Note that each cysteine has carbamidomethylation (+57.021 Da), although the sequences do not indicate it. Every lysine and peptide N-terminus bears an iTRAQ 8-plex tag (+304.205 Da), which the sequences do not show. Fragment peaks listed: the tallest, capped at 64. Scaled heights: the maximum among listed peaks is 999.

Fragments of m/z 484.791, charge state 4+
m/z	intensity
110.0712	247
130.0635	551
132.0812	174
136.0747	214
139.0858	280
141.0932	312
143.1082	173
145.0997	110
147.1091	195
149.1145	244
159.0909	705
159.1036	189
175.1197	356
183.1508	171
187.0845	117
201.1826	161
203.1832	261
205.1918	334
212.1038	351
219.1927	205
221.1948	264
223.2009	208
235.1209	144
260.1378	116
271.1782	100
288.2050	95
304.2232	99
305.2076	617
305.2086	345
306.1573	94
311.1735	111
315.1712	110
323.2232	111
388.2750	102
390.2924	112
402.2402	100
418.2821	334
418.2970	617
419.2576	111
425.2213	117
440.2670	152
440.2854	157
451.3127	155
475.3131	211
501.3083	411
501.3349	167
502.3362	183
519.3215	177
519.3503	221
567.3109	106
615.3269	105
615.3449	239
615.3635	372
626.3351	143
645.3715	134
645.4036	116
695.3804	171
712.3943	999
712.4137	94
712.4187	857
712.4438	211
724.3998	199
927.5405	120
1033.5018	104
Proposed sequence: ITWSKPNVNLR
Conf.: 99%
Other contenders: none close
Mods: only the fixed ones; Chemical formula: C74[13C]14H146N24[15N]2O22; Intensity explained: 23%; Cleavages seen: 8 of 10; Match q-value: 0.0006; Residues whose order the peaks leave open: W3-K5
Matched peaks: 159.0909 Imm-W | 418.2970 b_1 | 501.3083 y_4 | 615.3635 y_5 | 175.1197 y_1 | 519.3503 b_2 | 695.3804 y_6-17 | 501.3349 b_2-18 | 311.1735 internal-PNV | 271.1782 y_2-17 | 402.2402 y_3 | 288.2050 y_2 | 712.4137 y_6

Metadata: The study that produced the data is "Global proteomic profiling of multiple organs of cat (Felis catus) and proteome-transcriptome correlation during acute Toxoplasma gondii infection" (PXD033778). Source species: Felis catus. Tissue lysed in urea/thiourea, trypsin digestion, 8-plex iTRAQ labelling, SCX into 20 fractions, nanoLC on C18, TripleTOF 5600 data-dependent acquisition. Sample details: time: 7 days post-infection. Peptides were generated by digestion with trypsin. Instrument used: TripleTOF 5600.